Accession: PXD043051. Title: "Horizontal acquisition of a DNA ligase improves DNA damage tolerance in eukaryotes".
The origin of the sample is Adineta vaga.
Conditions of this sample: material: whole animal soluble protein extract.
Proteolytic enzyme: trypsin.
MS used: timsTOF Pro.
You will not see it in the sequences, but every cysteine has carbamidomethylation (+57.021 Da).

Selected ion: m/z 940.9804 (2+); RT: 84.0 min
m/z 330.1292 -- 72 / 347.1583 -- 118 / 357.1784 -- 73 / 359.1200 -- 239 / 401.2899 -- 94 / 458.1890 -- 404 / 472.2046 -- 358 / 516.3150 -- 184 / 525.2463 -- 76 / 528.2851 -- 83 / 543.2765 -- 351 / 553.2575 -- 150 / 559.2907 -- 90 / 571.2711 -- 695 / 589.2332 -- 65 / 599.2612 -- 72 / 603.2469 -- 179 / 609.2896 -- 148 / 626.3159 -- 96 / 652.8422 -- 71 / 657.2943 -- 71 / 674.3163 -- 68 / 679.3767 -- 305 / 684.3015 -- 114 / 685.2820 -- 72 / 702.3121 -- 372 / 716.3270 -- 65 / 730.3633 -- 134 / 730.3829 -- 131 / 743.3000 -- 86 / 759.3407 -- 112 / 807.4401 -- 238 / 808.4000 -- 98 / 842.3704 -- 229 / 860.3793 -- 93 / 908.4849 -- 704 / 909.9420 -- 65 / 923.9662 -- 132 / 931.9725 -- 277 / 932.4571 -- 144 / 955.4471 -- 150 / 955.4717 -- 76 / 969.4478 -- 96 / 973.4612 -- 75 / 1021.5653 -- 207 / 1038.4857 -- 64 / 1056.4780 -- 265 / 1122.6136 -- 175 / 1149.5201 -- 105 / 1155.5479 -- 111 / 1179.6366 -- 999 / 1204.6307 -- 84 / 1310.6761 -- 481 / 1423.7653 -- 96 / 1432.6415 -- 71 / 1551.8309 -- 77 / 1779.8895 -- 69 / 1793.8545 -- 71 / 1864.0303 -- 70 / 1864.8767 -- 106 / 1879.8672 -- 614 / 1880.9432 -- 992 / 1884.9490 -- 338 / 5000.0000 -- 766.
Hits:
#1 VDDQLMGTITQYDILR, 99%
PTMs: none | Chemical formula: C81H133N21O28S | Monoisotopic mass: 1879.9350 Da | Share of listed intensity explained: 65% | Cleavages seen: 11 of 15 | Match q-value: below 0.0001 | Measured neutral mass: 1879.946 Da
Peak assignments: 401.2899 y(3); 516.3150 y(4); 679.3767 y(5); 807.4401 y(6); 908.4849 y(7); 1021.5653 y(8); 1122.6136 y(9); 1179.6366 y(10); 1310.6761 y(11); 1423.7653 y(12); 1551.8309 y(13); 330.1292 b(3); 458.1890 b(4); 571.2711 b(5); 702.3121 b(6); 759.3407 b(7); 860.3793 b(8); 973.4612 b(9); 553.2575 b(5)-H2O; 684.3015 b(6)-H2O; 685.2820 b(6)-NH3; 842.3704 b(8)-H2O; 955.4471 b(9)-H2O; 543.2765 a(5); 674.3163 a(6); 931.9725 parent-H2O++; 932.4571 parent-NH3++; 1880.9432 parent; 357.1784 int(DQL); 359.1200 int(DDQ); 472.2046 int(DDQL)